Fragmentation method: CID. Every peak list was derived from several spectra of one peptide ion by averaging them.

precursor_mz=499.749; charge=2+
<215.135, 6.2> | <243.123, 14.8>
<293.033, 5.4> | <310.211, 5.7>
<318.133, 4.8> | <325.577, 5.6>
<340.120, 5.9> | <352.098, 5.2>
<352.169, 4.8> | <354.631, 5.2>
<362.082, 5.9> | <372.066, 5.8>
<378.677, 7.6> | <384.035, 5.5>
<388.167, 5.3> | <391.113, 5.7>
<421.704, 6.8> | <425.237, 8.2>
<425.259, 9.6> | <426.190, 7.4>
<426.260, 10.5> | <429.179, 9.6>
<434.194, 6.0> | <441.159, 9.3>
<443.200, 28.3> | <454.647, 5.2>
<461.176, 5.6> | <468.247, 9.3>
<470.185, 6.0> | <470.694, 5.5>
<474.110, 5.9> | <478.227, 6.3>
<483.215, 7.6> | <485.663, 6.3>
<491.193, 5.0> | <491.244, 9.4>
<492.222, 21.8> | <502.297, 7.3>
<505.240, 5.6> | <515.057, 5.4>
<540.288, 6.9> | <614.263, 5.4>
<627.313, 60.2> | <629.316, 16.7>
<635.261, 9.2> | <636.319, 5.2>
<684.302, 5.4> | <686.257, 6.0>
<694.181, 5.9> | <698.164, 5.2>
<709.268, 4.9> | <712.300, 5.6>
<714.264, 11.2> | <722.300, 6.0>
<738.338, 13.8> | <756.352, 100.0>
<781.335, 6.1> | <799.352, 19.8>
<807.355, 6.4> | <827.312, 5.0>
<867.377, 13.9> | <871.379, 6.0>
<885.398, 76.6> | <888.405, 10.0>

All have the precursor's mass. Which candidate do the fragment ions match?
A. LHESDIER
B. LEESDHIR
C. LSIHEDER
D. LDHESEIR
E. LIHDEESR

Option: B; peptide: LEESDHIR. Matched ions (b and y): 2 for A, 7 for B, 2 for C, 2 for D and 4 for E.

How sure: high
Fragment annotation: 425.259 -> y3; 540.288 -> y4; 627.313 -> y5; 756.352 -> y6; 378.677 -> y6++; 885.398 -> y7; 443.200 -> y7++; 738.338 -> y6-H2O; 867.377 -> y7-H2O; 434.194 -> y7-H2O++; 215.135 -> a2; 340.120 -> internal-SDH